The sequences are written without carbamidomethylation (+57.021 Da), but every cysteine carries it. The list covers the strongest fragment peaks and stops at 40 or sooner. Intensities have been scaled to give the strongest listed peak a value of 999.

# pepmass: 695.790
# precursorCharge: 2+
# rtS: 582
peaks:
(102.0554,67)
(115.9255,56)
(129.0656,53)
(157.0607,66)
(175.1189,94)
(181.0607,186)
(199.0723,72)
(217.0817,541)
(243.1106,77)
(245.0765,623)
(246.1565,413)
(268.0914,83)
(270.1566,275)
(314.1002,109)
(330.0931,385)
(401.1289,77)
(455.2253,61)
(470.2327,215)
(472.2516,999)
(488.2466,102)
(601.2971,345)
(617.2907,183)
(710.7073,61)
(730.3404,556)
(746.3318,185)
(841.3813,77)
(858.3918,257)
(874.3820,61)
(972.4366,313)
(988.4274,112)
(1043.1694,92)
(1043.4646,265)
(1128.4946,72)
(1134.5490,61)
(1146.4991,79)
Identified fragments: nothing assigned
Putative peptide: no confident match
Observed mass: 1389.565 Da

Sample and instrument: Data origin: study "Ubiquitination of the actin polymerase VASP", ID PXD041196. The specimen is from Homo sapiens. Myc-VASP immunoprecipitated from HEK293 cells, SDS-PAGE band excised, reduced, alkylated, in-gel digested with ArgC or trypsin, C18 desalted; Easy nLC 1200 with PepMap C18, 45 min gradient, Q Exactive HF DDA top15 HCD. Sample conditions: strain: HEK293; material: immunoprecipitated Myc-VASP gel band; genotype: overexpression of Myc-tagged human VASP; treatment: MG-132; dose: 10 µM; time: 1 h; extract: Myc immunoprecipitation. The digesting enzyme was trypsin. Mass spectrometer: Q Exactive HF. Fragmentation method: HCD.